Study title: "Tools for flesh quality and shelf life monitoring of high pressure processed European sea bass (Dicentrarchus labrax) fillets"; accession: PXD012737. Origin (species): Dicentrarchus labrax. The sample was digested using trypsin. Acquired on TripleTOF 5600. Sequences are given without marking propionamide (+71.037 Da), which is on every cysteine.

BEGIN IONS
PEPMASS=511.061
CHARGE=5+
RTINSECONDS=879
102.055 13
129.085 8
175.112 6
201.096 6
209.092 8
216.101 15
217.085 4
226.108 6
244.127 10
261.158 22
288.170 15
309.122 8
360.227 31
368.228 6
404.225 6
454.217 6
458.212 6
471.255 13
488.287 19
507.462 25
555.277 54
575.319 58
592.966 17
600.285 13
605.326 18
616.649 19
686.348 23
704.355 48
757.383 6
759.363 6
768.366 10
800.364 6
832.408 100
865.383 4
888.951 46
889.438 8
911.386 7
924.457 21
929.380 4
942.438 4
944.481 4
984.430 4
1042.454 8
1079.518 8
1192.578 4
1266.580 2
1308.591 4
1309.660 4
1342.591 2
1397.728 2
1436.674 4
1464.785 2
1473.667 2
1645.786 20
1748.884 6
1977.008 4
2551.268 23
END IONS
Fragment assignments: {"y2 +NK": 261.158, "y3 +V": 360.227, "y4 +Q": 488.287, "y5 +S": 575.319, "y6 +E": 704.355, "b10": 1192.578, "b14^2": 832.408, "b14^3": 555.277, "b15^2 +I": 888.951, "b15^3": 592.966, "b16^2 +A": 924.457, "b16^3": 616.649, "y2-NH3": 244.127, "y4-NH3": 471.255, "y6-H2O": 686.348, "y7-H2O": 757.383, "b14-H2O": 1645.786, "p-H2O^5": 507.462, "int(SQ)": 216.101, "int(ES)": 217.085, "Imm-E": 102.055}
Putative peptide: KVQHELEEAQERADIAESQVNK, very likely, 90%
Elemental formula: C106H175N33O40
Theoretical neutral mass: 2550.2674 Da
Share of listed intensity explained: 70%
Precursor neutral mass: 2550.269 Da
Stretches of unproven order: K1-Q10, E11-D14, N21-K22